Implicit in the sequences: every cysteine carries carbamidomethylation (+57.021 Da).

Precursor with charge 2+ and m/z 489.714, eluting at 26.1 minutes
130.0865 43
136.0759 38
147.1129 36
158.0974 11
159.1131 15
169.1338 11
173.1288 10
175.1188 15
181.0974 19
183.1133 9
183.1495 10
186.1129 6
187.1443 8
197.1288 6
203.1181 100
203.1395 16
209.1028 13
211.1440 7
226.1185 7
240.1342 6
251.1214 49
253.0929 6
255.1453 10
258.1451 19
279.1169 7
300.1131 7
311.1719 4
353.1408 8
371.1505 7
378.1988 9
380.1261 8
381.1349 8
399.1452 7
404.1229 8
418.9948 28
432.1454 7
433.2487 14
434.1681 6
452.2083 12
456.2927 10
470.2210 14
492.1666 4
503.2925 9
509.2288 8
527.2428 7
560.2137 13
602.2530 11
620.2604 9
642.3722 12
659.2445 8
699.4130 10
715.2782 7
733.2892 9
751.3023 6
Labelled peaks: 147.11 = y(1) +K, 300.11 = y(2) +E(+23.96), 371.15 = y(3) +A, 470.22 = y(4) +V, 279.12 = b(2) +FM, 130.09 = y(1)-NH3, 353.14 = y(3)-H2O, 452.21 = y(4)-H2O, 251.12 = a(2)
Putative IDs:
1. FMETVAEK and an aluminium ion in place of three protons (+23.958 Da), position not fixed by the fragments, highly likely
Organism: Equus caballus | Precursor neutral mass: 977.413 Da

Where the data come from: Sample: Equus caballus. The sample was digested using trypsin. For these measurements the instrument was Q Exactive.